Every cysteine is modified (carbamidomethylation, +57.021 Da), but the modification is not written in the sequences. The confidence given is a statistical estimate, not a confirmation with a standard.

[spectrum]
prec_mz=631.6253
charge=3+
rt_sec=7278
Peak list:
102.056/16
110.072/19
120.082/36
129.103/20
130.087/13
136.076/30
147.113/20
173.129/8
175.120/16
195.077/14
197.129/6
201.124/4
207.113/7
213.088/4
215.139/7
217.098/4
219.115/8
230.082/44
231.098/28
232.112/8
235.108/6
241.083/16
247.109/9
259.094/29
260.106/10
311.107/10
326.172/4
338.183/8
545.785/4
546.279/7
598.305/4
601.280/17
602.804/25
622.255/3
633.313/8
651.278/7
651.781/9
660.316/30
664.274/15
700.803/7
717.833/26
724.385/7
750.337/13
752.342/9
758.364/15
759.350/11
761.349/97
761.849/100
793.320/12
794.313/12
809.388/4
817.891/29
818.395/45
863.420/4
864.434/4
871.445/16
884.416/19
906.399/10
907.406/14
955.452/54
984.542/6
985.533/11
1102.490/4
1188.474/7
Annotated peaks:
* 102.06 = a1
* 120.08 = Imm-F
* 175.12 = y1
* 231.10 = a2
* 241.08 = b2-H2O
* 259.09 = b2
* 545.79 = y9²⁺
* 602.80 = y10²⁺
* 660.32 = y11²⁺
* 700.80 = b12²⁺
* 717.83 = y12²⁺
* 750.34 = y6
* 752.34 = y13-H2O²⁺
* 761.35 = y13²⁺
* 761.85 = y13²⁺+i
* 817.89 = y14²⁺
* 818.40 = y14²⁺+i
* 863.42 = y7
Peptide call: EEISDDNARLPCFNGR, probability 0.99
Mods: only the fixed ones; Mass error: +3.1 ppm; Cleavages seen: 10 of 15; Source protein: Segment polarity protein dishevelled homolog DVL-2 (DVL2, O14641); Location: 69-84; Measured neutral mass: 1891.854 Da; Stretches of unproven order: A8-R9, P11-C12, F13-G15

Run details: Material from Homo sapiens was analysed. Conditions of this sample: material: cells; extract: HLA class I bound peptides (immunoprecipitation); fraction: SCX fraction 2. The method of fragmentation was HCD.